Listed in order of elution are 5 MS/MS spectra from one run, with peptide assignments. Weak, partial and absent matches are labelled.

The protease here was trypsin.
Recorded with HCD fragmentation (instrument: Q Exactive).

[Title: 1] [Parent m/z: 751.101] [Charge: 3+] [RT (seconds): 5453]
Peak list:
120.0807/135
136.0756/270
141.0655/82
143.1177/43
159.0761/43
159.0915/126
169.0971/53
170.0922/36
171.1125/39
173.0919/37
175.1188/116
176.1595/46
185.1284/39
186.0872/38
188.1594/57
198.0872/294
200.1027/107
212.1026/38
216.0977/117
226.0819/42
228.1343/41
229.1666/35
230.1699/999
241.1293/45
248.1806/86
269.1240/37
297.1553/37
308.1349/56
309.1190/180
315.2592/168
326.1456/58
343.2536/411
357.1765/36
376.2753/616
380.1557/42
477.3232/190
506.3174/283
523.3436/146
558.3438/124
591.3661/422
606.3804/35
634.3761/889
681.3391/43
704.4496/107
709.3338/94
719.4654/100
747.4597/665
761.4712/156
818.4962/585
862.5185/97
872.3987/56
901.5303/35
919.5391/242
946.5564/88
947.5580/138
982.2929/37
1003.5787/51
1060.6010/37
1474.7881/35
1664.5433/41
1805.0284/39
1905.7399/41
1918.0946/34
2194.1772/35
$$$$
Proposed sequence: (+229.16)-LYQLAQGGTAVGTGLNTK(+229.16) at M+1 (prob. 0.50) or (+229.16)-IYQLAQGGTAVGTGLNTK(+229.16) at M+1 (prob. 0.50)
I/L variants: identical fragment masses.
Measured neutral mass: 2250.281 Da (M+1 peak)
Annotated peaks for the first candidate:
ion	m/z
immonium Y	136.0756
internal GT-H2O	141.0655
internal AV-CO	143.1177
internal GT	159.0761
internal AV	171.1125
internal TA	173.0919
internal LA	185.1284
internal QG	186.0872
internal NT-H2O	198.0872
internal AQ	200.1027
internal NT	216.0977
internal LN	228.1343
whole tag	230.1699
a1	315.2592
b1	343.2536
y1	376.2753
y2	477.3232
b2	506.3174
y3	591.3661
a3	606.3804
b3	634.3761
y4	704.4496
a4	719.4654
b4	747.4597
y5	761.4712
b5	818.4962
y6	862.5185
y7-H2O	901.5303
y7	919.5391
b6	946.5564
b6 iso1	947.5580
b7	1003.5787
b8	1060.6010

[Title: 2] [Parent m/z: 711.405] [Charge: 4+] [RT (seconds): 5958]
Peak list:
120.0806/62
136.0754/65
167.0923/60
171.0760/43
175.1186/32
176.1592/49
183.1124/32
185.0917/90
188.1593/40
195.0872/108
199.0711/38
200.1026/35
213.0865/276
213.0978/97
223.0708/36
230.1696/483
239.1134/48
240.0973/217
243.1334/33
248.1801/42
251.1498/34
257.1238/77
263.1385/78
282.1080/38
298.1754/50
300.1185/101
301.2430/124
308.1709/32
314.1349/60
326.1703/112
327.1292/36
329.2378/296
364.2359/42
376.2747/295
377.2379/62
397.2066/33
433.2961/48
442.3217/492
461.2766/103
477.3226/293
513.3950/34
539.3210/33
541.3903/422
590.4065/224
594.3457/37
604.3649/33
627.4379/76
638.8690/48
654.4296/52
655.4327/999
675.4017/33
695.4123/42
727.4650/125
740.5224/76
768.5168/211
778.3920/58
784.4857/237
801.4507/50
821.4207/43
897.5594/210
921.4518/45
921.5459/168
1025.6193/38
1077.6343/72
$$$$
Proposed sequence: (+229.16)-VLVNIEQQSPDIAQGVHGHLTK(+229.16) at M+1 (prob. 0.98)
Formula: C120[13C]8H211N33[15N]2O37
Calculated mass: 2840.5914 Da
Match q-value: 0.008
Measured neutral mass: 2841.591 Da (M+1 peak)
Annotated peaks:
ion	m/z
internal HG-CO	167.0923
internal SP	185.0917
internal HG	195.0872
internal AQ	200.1026
internal PD	213.0865
whole tag	230.1696
internal IE	243.1334
internal HL	251.1498
internal QQ	257.1238
internal SPD-H2O	282.1080
internal SPD	300.1185
a1	301.2430
internal GHL	308.1709
internal PDI	326.1703
b1	329.2378
y4^2+	364.2359
y1	376.2747
internal PDIA	397.2066
b2	442.3217
y6^2+	461.2766
y2	477.3226
a3	513.3950
y8^2+	539.3210
b3	541.3903
y3	590.4065
y9-H2O^2+	594.3457
a4	627.4379
y10^2+	638.8690
b4	655.4327
y11^2+	695.4123
y4	727.4650
a5	740.5224
b5	768.5168
y5	784.4857
y13^2+	801.4507
b6	897.5594
y6	921.5459
b7	1025.6193
y8	1077.6343

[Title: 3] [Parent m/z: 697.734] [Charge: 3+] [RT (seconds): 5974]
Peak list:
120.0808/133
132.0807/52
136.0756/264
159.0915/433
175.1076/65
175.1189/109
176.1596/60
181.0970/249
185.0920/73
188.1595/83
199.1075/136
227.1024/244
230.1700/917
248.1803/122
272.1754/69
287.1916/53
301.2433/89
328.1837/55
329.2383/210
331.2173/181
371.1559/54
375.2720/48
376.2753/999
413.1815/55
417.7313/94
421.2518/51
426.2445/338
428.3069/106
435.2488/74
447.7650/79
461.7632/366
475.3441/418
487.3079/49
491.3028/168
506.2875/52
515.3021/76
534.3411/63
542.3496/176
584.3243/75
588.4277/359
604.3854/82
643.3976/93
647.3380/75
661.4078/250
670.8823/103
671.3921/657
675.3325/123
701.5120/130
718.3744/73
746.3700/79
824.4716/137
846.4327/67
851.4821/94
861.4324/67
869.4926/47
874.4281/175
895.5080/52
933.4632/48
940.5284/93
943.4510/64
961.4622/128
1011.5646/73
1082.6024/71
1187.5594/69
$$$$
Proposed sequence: (+229.16)-VVNEPTAAALAYGLDK(+229.16) at M+1 (prob. 0.50) or (+229.16)-VVNEPTAAAIAYGLDK(+229.16) at M+1 (prob. 0.50)
I/L variants: identical fragment masses.
Measured neutral mass: 2090.180 Da (M+1 peak)
Annotated peaks for the first candidate:
ion	m/z
immonium Y	136.0756
whole tag	230.1700
a1	301.2433
b1	329.2383
y1	376.2753
b2	428.3069
y2	491.3028
b3	542.3496
y3	604.3854
y4-H2O	643.3976
y4	661.4078
b4	671.3921
y5	824.4716
b6-H2O	851.4821
b6	869.4926
y6	895.5080
b7	940.5284
b8	1011.5646
b9	1082.6024

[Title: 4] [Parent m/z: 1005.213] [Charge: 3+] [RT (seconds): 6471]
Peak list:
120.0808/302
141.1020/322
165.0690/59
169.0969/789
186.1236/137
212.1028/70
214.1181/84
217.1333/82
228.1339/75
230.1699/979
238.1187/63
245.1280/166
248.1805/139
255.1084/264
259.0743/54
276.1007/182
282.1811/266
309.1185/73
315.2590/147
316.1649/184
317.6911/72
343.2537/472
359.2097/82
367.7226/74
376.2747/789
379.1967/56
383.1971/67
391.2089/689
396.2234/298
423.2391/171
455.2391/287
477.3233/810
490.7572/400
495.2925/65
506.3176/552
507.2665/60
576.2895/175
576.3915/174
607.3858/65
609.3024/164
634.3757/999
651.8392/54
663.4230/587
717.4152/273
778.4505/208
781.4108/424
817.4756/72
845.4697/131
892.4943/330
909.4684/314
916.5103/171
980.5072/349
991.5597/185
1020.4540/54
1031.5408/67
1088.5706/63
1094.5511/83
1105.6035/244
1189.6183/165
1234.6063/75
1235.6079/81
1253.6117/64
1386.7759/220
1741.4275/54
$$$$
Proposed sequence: (+229.16)-LYQM(+15.99)QESGALLFPAINVNDSVTK(+229.16) at M+1 (prob. 0.99)
Formula: C129[13C]8H220N30[15N]2O41S
Calculated mass: 3011.6044 Da
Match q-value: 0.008
Measured neutral mass: 3012.617 Da (M+1 peak)
Annotated peaks:
ion	m/z
immonium F	120.0808
internal PA-CO	141.1020
internal PA	169.0969
internal NV-CO	186.1236
internal NV	214.1181
internal FP-CO	217.1333
internal IN	228.1339
whole tag	230.1699
internal FP	245.1280
internal QM(+15.99)	276.1007
internal PAI	282.1811
a1	315.2590
internal FPA	316.1649
b1	343.2537
y1	376.2747
internal PAIN	396.2234
y2	477.3233
internal PAINV	495.2925
b2	506.3176
y3	576.3915
b3	634.3757
y4	663.4230
b4-CH4SO	717.4152
y5	778.4505
b4	781.4108
b5-CH4SO	845.4697
y6	892.4943
b5	909.4684
y7	991.5597
y8-NH3	1088.5706
y8	1105.6035
b9	1253.6117
y11	1386.7759

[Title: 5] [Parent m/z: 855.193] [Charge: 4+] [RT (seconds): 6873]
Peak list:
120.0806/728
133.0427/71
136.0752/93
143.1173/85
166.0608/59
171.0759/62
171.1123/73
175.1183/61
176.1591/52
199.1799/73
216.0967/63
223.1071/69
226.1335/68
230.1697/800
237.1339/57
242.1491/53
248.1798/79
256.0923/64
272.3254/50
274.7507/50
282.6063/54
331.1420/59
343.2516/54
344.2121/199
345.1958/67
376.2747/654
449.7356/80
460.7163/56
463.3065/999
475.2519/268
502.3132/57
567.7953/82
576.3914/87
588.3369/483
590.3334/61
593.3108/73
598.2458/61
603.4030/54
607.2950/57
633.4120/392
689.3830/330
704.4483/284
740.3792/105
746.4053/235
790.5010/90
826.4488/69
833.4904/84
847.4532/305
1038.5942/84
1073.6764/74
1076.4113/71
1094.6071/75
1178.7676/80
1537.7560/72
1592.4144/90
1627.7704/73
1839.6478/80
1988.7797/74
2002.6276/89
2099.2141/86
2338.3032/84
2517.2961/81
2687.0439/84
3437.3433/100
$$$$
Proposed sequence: (+229.16)-NMITGTSQADC(+57.02)AVLIIDSTTGGFEAGISK(+229.16) at M+2 (prob. 0.85)
Formula: C140[13C]8H245N35[15N]2O50S2
Calculated mass: 3414.7417 Da
Measured neutral mass: 3416.743 Da (M+2 peak)
Annotated peaks:
ion	m/z
immonium F	120.0806
immonium C(cam)	133.0427
internal AV-CO	143.1173
internal AV	171.1123
internal SQ	216.0967
whole tag	230.1697
internal AGI	242.1491
internal C(+57.02)AV	331.1420
b1	344.2121
y1	376.2747
y2	463.3065
b2	475.2519
y3	576.3914
b3	588.3369
y4	633.4120
b4	689.3830
y5	704.4483
b5	746.4053
y6	833.4904
b6	847.4532
y9	1094.6071